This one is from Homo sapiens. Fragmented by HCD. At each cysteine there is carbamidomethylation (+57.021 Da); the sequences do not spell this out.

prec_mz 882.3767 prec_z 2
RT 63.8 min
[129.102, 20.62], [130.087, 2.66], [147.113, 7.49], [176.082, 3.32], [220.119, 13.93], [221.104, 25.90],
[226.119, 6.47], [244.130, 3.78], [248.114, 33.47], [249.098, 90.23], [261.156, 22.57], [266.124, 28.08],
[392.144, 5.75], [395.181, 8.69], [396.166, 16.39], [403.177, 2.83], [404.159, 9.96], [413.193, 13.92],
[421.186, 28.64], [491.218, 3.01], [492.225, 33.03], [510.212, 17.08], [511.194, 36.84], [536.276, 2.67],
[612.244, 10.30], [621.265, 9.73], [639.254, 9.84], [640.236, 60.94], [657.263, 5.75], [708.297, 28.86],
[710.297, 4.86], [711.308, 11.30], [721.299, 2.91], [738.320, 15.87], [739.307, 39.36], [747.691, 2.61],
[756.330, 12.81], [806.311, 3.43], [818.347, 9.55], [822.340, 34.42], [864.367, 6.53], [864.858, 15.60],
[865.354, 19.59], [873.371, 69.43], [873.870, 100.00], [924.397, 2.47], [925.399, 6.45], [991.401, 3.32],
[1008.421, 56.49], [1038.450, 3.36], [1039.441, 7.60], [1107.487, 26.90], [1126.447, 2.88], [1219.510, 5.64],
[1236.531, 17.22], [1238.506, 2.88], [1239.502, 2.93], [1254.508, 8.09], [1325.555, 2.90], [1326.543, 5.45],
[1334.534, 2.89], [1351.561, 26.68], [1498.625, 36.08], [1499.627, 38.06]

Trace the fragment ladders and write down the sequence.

Taking the precursor at m/z 882.3767 with its charge of 2+, we get a neutral mass of 1762.739 Da.

The y series is read from the C-terminus and starts from water plus a proton (19.018):
y1 147.113: +128.095 = K
y2 261.156: +114.043 = N
y3 421.186: +160.030 = C(+57.02)
y4 492.225: +71.039 = A
y5 621.265: +129.040 = E
y6 708.297: +87.032 = S
y7 822.340: +114.043 = N
y8 1008.421: +186.081 = W
y9 1107.487: +99.066 = V
y10 1236.531: +129.044 = E
y11 1351.561: +115.030 = D
y12 1498.625: +147.064 = F
Gap between the last y ion and the whole peptide (MH+): 265.12 = a gap that fits H + Q (order open)

In the b series, reading runs from the N-terminus and begins at a proton (1.007):
b2 266.124: +265.117 = a gap that fits H + Q (order open)
b3 413.193: +147.069 = F
b5 657.263: +244.070 = a gap that fits D + E, or M(+15.99) + P (order open)
b6 756.330: +99.067 = V

From these steps alone: {265.117}FDEVWNSEACNK.

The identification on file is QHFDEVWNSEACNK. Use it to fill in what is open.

- QH: calculated 265.117, observed 265.117
Peptide mass: 1762.737 Da (calculated).

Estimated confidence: firm
Ions assigned:
mz,ion
129.102,y1-H2O
130.087,y1-NH3
147.113,y1
244.130,y2-NH3
248.114,b2-H2O
249.098,b2-NH3
261.156,y2
266.124,b2
392.144,internal FDE
395.181,b3-H2O
396.166,b3-NH3
403.177,y3-H2O
404.159,y3-NH3
413.193,b3
421.186,y3
492.225,y4
510.212,b4-H2O
511.194,b4-NH3
621.265,y5
639.254,b5-H2O
640.236,b5-NH3
657.263,b5
708.297,y6
738.320,b6-H2O
739.307,b6-NH3
756.330,b6
818.347,y13++
822.340,y7
873.371,precursor-H2O++
873.870,precursor-NH3++
924.397,b7-H2O
991.401,y8-NH3
1008.421,y8
1038.450,b8-H2O
1107.487,y9
1219.510,y10-NH3
1236.531,y10
1254.508,b10-H2O
1325.555,b11-H2O
1326.543,b11-NH3
1334.534,y11-NH3
1351.561,y11
1498.625,y12
1499.627,y12 isotope